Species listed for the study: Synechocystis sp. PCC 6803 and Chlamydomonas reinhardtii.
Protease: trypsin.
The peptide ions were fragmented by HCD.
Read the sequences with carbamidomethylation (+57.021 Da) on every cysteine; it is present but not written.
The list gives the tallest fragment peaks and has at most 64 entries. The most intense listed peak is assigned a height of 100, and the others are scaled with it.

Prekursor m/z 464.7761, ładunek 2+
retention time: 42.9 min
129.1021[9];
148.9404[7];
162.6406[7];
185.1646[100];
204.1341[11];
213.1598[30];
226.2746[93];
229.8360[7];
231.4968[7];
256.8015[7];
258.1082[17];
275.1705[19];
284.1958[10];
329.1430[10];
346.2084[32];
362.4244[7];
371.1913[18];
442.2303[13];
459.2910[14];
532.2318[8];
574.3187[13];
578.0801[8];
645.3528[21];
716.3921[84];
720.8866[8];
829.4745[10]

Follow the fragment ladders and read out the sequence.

A neutral mass of 927.538 Da follows from the precursor at m/z 464.7761 with charge 2+.

y-ion series, C-terminus onward, starting at 19.018 (water plus a proton):
y2 204.1341: +185.1163 = possibly G + K
y3 275.1705: +71.0364 = A
y4 346.2084: +71.0379 = A
y5 459.2910: +113.0826 = L/I
y6 574.3187: +115.0277 = D
y7 645.3528: +71.0341 = A
y8 716.3921: +71.0393 = A
y9 829.4745: +113.0824 = L/I
Delta (MH+ - last y): 99.07 = V

Reading the b ions from the N-terminus, with a proton (1.007) as the start:
b2 213.1598: +212.1525 = possibly L/I + V
b3 284.1958: +71.0360 = A

The steps fix VLAADLAA(185.1163 Da), where a mass stands for residues that they leave open. Read L as L or I.

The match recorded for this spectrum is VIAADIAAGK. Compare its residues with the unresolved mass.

The gap of 185.1163 is GK, calculated 185.116.
Whole peptide: calculated 927.539 Da, measured 927.538.

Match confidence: 99%
Peak labels: 204.13 = y2; 275.17 = y3; 346.21 = y4; 459.29 = y5; 574.32 = y6; 645.35 = y7; 716.39 = y8; 829.47 = y9; 213.16 = b2; 284.20 = b3; 129.10 = y1-H2O; 185.16 = a2; 258.11 = int(AAD); 371.19 = int(IAAD)